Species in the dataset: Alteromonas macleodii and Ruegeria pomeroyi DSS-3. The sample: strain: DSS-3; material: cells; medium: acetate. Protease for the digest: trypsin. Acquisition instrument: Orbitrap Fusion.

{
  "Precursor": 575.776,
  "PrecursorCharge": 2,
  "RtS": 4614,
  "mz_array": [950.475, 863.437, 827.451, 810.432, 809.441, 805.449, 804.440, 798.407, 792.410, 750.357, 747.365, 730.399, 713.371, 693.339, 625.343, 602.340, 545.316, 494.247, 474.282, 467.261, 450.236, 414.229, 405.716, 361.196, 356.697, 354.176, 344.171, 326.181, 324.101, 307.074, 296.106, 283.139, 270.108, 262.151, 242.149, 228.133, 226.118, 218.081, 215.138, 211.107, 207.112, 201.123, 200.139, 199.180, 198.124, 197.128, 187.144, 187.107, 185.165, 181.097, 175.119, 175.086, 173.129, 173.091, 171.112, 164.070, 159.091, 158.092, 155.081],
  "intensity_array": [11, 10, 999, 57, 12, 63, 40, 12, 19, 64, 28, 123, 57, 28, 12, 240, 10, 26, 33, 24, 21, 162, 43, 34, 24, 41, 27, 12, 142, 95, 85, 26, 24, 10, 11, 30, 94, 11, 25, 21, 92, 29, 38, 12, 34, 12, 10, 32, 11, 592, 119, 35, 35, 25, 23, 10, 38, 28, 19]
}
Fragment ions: 175.119 -> y1; 361.196 -> y2; 474.282 -> y3; 545.316 -> y4; 602.340 -> y5; 730.399 -> y6; 827.451 -> y7; 414.229 -> y7(2+); 494.247 -> y8(2+); 324.101 -> b2; 158.092 -> y1-NH3; 344.171 -> y2-NH3; 713.371 -> y6-NH3; 810.432 -> y7-NH3; 405.716 -> y7-NH3(2+); 296.106 -> a2; 198.124 -> internal PQ-CO; 226.118 -> internal PQ; 242.149 -> internal GAL; 283.139 -> internal PQG; 354.176 -> internal PQGA; 467.261 -> internal PQGAL; 159.091 -> W immonium
Interpretation: YC(+57.02)PQGALWR
ID confidence: 99%
Alternative assignments: none
Molecular formula: C52H75N15O13S | Calculated monoisotopic mass: 1149.5389 Da | Matched intensity: 61% | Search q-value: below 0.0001 | Protein's organism: Ruegeria pomeroyi | Order not shown by the fragments: none
Probable second peptide in the scan: EASLGPNFGMK (2+), giving 693.339 -> y6; 750.357 -> y7; 863.437 -> y8; 950.475 -> y9